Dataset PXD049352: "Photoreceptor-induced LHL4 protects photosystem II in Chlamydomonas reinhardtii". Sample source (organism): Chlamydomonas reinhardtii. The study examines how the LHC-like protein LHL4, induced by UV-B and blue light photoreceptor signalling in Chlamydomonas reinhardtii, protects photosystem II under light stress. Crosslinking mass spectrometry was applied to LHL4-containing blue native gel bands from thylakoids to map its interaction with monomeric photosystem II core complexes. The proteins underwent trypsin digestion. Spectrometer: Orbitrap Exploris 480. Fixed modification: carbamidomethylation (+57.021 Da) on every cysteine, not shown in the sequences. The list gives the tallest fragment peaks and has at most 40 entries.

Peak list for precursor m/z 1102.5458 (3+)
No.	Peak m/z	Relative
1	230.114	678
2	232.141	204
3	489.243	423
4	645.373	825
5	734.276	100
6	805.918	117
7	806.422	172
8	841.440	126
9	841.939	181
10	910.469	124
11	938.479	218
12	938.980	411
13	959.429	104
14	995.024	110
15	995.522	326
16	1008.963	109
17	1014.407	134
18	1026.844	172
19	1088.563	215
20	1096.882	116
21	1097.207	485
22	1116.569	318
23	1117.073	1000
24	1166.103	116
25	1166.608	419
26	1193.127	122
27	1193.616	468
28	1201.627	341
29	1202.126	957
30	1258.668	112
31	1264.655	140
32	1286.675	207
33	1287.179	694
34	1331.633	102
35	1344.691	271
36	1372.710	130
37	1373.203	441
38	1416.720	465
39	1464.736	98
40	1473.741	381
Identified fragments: 230.114 -> b3+, 645.373 -> y5-H2O+, 734.276 -> b8+, 805.918 -> y13++, 806.422 -> y13++ 13C, 841.440 -> y14++, 841.939 -> y14++ 13C, 938.479 -> y16++, 938.980 -> y16++ 13C, 995.024 -> y17++, 1096.882 -> p-NH3+++, 1116.569 -> y19++, 1166.103 -> y20++, 1193.127 -> y21-NH3++, 1201.627 -> y21++, 1202.126 -> y21++ 13C, 1286.675 -> y23++, 1372.710 -> y25++, 1464.736 -> y27-NH3++
First choice: TGAMNSGDGIAVGWLGHASFKDQEGRELFVR
Estimated confidence: very likely, 90%
Modified residues: none
Chemical formula: C144H221N43O45S
Theoretical neutral mass: 3304.6047 Da
Precursor error: +3.3 ppm
Bond coverage: 10 of 30
From protein: Photosystem II CP47 reaction center protein (psbB, P37255)
Species: Chlamydomonas reinhardtii